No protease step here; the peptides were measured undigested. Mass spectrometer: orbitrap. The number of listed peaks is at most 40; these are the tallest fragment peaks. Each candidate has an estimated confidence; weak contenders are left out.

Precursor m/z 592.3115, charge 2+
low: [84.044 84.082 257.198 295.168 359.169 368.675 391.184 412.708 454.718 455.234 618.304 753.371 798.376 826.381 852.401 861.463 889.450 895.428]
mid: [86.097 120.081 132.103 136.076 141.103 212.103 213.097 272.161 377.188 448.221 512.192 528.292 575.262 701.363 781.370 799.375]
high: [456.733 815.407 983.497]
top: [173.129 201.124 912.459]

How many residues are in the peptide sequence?
Number of residues: 10.

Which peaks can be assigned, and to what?
86.10 = immonium L/I, 132.10 = y1, 136.08 = immonium Y, 173.13 = a2, 201.12 = b2, 212.10 = int. PN, 272.16 = b3, 295.17 = y2, 448.22 = y7-NH3 2+, 456.73 = y7 2+, 618.30 = int. PNSRY, 701.36 = y5, 781.37 = int. PNSRYY, 798.38 = y6-NH3, 815.41 = y6, 861.46 = a8, 889.45 = b8, 895.43 = y7-NH3, 912.46 = y7, 983.50 = y8

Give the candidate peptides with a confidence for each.
SLAPNSRYYL
Estimated confidence: almost certain
Other candidates: none in contention

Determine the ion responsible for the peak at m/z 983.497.
m/z 983.497 represents y8, namely the last 8 residues (APNSRYYL), charge 1+.

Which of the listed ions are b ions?
b2, b3 and b8.

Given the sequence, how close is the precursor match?
Against the calculated m/z of 592.3089, the error is +4.3 ppm.

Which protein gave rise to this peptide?
Semaphorin-7A (SEMA7A, O75326), residues 555 to 564.